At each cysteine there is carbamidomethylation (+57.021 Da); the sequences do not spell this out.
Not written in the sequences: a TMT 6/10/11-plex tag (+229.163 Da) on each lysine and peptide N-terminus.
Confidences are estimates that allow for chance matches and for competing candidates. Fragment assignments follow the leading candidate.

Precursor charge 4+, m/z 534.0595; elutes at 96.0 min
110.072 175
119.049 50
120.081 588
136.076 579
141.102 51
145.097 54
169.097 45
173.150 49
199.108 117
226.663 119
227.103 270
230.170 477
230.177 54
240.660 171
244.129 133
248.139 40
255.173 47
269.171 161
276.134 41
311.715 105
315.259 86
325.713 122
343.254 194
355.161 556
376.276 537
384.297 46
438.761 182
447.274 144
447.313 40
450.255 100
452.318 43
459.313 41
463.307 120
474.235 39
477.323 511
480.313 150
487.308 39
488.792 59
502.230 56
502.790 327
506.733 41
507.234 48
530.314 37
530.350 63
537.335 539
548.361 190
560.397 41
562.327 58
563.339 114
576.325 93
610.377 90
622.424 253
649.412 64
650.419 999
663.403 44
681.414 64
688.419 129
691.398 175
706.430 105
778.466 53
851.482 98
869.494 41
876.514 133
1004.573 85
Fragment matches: 376.276 y1, 477.323 y2, 548.361 y3, 649.412 y4, 706.430 y5, 869.494 y6, 343.254 b1, 480.313 b2, 240.660 b2++, 537.335 b3, 269.171 b3++, 650.419 b4, 325.713 b4++, 876.514 b6, 438.761 b6++, 1004.573 b7, 502.790 b7++, 576.325 b8++, 459.313 y2-H2O, 530.350 y3-H2O, 688.419 y5-H2O, 851.482 y6-H2O, 315.259 a1, 452.318 a2, 622.424 a4, 199.108 int PE-CO, 227.103 int PE, 248.139 int QF-CO, 276.134 int QF, 355.161 int PEQ, 502.230 int PEQF, 110.072 H immonium, 120.081 F immonium, 136.076 Y immonium, 230.170 whole tag
Proposed peptide: LHGLPEQFLYGTATK
Confidence in the match: 99%
Molecular formula: C94[13C]8H159N21[15N]2O26
Precursor error: +2.5 ppm
Backbone bonds with an ion: 13 of 14
Protein's organism: Homo sapiens
Observed mass: 2132.209 Da
Residues the ladder does not order: P5-E6
Likely interfering peptide: YGIQMPAFSK [z=3] - 450.255 b2, 463.307 y2, 563.339 b3, 610.377 y3, 681.414 y4, 691.398 b4, 778.466 y5

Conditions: Sample organism: Homo sapiens. Recorded for this sample: run type: fraction series; material: cells; fraction: 7. Protease for the digest: trypsin. Which instrument and fragmentation? Q Exactive HF and HCD.